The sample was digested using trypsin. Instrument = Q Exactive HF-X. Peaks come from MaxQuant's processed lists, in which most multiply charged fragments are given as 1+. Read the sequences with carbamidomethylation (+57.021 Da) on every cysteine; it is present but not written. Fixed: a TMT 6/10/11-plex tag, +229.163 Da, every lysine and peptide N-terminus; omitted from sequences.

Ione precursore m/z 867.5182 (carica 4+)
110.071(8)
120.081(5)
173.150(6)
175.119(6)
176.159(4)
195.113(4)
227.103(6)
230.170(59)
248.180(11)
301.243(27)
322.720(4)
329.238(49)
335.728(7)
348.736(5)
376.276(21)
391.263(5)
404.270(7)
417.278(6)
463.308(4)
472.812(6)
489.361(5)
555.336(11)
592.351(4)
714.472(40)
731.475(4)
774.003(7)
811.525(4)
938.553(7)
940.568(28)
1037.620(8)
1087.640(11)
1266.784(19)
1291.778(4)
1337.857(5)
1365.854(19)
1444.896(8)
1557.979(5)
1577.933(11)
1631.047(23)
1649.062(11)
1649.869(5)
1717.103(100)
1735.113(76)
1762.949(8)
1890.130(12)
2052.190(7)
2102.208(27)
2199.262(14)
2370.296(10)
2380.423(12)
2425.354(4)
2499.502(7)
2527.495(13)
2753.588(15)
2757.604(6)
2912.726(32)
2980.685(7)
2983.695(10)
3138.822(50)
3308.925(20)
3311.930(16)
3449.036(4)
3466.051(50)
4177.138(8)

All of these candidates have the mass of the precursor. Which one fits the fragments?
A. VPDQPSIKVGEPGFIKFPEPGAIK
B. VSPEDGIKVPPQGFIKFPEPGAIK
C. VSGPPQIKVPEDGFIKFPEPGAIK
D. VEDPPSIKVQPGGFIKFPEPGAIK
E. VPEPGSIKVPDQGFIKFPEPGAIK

The answer is VPEPGSIKVPDQGFIKFPEPGAIK, option E.

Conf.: firm
Peak labels: 120.08: F immonium | 227.10: internal-PE | 230.17: whole tag | 301.24: a1 | 329.24: b1 | 376.28: y1 | 489.36: y2 | 555.34: b3 | 714.47: y5 | 811.53: internal-PGSIKV | 940.57: y7 | 1087.64: y8 | 1266.78: b8 | 1337.86: a9 | 1365.85: b9 | 1444.90: y9 | 1557.98: y10 | 1577.93: b11 | 1890.13: y13 | 2102.21: y15 | 2380.42: b16 | 2499.50: a17 | 2527.50: b17 | 2753.59: b19 | 2912.73: y21 | 3138.82: y23